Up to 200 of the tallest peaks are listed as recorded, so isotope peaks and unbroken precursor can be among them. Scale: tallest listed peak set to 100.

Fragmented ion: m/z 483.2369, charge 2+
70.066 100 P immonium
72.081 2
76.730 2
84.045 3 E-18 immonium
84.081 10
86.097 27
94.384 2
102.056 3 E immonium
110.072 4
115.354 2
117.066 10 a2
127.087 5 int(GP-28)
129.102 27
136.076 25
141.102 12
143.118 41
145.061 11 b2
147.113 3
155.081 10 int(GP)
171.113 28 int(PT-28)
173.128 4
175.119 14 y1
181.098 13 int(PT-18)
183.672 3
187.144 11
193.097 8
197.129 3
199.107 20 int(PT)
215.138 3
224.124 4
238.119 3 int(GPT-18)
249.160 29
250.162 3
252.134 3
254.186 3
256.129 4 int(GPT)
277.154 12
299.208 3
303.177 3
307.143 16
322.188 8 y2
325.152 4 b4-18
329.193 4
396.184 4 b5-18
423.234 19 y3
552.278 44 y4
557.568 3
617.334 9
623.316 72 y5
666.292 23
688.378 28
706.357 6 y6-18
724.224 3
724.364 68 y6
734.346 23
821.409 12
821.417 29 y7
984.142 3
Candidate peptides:
  SGPTAETFR - 99%
Molecular formula: C41H64N12O15
Calculated monoisotopic mass: 964.4614 Da
Error: -2.2 ppm
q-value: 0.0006
Order taken from the database: S1-G2

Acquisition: Taxon: Verticillium dahliae JR2. Conditions of this sample: strain: JR2; material: mycelium; medium: simulated xylem medium; time: 2 days; extract: GFP pull-down eluate. Proteolytic enzyme: trypsin. Instrument | Q Exactive HF. Processing: isotope clusters collapsed and converted to charge 1; other peaks left as measured.